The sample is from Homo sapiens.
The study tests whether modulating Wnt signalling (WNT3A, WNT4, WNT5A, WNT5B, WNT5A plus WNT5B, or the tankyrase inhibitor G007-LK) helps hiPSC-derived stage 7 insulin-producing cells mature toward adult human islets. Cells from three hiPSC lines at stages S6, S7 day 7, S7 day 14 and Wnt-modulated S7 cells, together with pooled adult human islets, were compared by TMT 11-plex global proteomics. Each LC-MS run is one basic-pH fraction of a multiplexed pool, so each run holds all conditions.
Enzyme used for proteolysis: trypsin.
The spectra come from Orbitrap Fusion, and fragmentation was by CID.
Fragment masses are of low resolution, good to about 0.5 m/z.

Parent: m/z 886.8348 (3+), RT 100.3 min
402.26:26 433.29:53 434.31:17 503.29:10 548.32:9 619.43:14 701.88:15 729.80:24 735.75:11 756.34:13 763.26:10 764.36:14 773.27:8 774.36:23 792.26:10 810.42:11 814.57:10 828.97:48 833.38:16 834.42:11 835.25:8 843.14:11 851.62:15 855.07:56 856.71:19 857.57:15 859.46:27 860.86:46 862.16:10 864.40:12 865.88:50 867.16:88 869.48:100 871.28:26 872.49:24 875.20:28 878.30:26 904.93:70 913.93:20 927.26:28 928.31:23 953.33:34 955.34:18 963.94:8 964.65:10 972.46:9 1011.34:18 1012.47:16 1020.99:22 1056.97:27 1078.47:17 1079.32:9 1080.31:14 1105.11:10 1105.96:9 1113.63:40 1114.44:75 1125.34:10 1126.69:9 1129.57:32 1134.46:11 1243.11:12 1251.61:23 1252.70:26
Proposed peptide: [TMT6plex]-GDTPVLDK[TMT6plex]GQGEVATIAN[Deamidated]GK[TMT6plex] [good]
PTMs: a TMT 6/10/11-plex tag on the N-terminus, a TMT 6/10/11-plex tag on K8, deamidation on N18 and a TMT 6/10/11-plex tag on K20; Chemical formula: C107[13C]12H199N26[15N]3O38; Calculated mass: 2657.4844 Da; Mass error: -0.7 ppm; Share of listed intensity explained: 17%; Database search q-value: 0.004; Source protein: C-Jun-amino-terminal kinase-interacting protein 3 (MAPK8IP3, Q9UPT6); Residues: 866-885; Species: Homo sapiens; Order not shown by the fragments: G1-D2, P4-Q10, G11-V13, G19-K20
Peaks accounted for: 433.29: y2, 548.32: y3, 619.43: y4, 833.38: y6, 1129.57: y18(2+), 402.26: b2, 503.29: b3, 735.75: b10(2+), 878.30: b13(2+), 963.94: b15(2+), 1113.63: b18(2+), 434.31: y2 13C